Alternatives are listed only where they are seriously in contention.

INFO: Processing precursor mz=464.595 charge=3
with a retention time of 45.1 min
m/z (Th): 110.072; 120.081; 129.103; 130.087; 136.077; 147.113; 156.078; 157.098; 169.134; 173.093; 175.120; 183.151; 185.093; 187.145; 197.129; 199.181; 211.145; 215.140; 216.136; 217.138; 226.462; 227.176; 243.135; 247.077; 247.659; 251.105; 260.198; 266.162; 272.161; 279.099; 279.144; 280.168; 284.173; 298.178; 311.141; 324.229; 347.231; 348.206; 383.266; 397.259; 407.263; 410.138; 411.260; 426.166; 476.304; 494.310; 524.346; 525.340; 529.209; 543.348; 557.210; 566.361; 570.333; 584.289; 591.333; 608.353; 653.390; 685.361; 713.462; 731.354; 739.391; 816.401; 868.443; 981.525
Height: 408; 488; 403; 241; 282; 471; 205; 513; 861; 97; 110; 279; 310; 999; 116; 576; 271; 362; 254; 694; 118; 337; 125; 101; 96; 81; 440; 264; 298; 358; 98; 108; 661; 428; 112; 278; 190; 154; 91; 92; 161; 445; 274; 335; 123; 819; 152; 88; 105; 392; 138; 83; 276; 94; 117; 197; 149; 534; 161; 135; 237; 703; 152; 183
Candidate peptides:
1. SPLLLEMNPIHK [99%]
PTMs: none | Formula: C63H106N16O17S | Calculated monoisotopic mass: 1390.7643 Da | Cleavages seen: 10 of 11 | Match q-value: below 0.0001 | Order not shown by the fragments: S1-P2
Matched peaks:
110.07 imm(H)
129.10 y1-H2O
130.09 y1-NH3
147.11 y1
157.10 a2
185.09 b2
247.66 y4++
266.16 y2-H2O
280.17 b3-H2O
284.17 y2
298.18 b3
324.23 int. PLL
348.21 int. PIH
383.27 a4
397.26 y3
411.26 b4
476.30 y4-H2O
494.31 y4
524.35 b5
566.36 int. PLLLE
591.33 y5-NH3
608.35 y5
653.39 b6
739.39 y6
868.44 y7
981.53 y8

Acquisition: Digestion enzyme: trypsin. Fragmentation was carried out by HCD.